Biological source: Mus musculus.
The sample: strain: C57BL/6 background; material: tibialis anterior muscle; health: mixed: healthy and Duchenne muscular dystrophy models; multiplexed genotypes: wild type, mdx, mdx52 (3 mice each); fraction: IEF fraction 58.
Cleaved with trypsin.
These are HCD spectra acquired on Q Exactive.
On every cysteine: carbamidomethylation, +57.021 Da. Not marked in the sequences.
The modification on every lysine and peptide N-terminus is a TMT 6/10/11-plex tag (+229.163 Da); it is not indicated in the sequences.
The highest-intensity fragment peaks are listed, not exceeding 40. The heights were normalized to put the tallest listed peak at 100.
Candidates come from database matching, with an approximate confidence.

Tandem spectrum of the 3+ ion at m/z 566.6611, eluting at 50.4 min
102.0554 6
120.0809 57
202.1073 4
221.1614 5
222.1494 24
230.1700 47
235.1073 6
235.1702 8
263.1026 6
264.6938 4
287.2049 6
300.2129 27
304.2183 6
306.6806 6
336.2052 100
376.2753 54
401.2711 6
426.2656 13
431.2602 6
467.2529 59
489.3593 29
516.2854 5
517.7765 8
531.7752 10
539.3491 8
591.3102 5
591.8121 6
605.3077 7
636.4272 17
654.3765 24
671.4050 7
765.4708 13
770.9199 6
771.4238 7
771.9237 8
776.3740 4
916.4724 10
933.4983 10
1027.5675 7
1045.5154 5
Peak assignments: imm E = 102.0554; imm F = 120.0809; b2++ = 222.1494; cleaved tag = 230.1700; DF-CO internal = 235.1073; DF internal = 263.1026; b4++ = 336.2052; y1 = 376.2753; b2-NH3 = 426.2656; b6++ = 467.2529; y2 = 489.3593; b7++ = 531.7752; b3-NH3 = 539.3491; b8++ = 605.3077; y3 = 636.4272; b4-NH3 = 654.3765; b4 = 671.4050; y4 = 765.4708; b6-NH3 = 916.4724; b6 = 933.4983; y6 = 1027.5675; b7-NH3 = 1045.5154
Peptide: GRIDFDEFLK
Confidence in the match: 99%
Formula: C73[13C]8H126N16[15N]2O21
Calculated monoisotopic mass: 1696.9554 Da
Error: +3.6 ppm
Matched intensity: 80%
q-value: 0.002
Protein match: Troponin C, skeletal muscle (Tnnc2, P20801)
Location: 145-154
Organism: Mus musculus
Measured neutral mass: 1696.961 Da
Peptide ends: one end was not made by the enzyme
Order not fixed by the main ion series: G1-R2, I3-D4, F5-D6